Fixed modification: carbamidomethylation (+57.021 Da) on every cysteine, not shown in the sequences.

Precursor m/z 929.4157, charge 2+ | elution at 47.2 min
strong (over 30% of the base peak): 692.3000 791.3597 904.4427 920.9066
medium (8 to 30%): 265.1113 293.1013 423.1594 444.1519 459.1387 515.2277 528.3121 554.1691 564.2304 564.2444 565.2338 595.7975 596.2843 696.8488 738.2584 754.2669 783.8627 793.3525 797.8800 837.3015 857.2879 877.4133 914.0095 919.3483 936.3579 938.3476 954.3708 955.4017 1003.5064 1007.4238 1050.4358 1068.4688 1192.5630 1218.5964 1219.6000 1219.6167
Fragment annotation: 265.1113 is a2; 564.2444 is y4; 692.3000 is y5; 754.2669 is b6; 791.3597 is y6; 837.3015 is b7-H2O; 904.4427 is y7; 920.9066 is parent-NH3++; 936.3579 is b8-H2O; 954.3708 is b8; 1003.5064 is y8; 1050.4358 is b9-NH3; 1218.5964 is y10; 1219.6000 is y10 isotope
Suggested sequence: YEESMNTVLVQEMER
Probability: 99%
Modified residues: none; Calculated monoisotopic mass: 1856.8285 Da; Precursor error: -6.2 ppm; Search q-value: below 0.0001; Order not shown by the fragments: Y1-M5, E12-R15

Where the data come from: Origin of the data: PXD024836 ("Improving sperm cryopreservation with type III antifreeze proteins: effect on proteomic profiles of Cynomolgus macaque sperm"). Recorded for this sample: organism: Macaca fascicularis; material: sperm. Protease: trypsin. MS used: timsTOF Pro.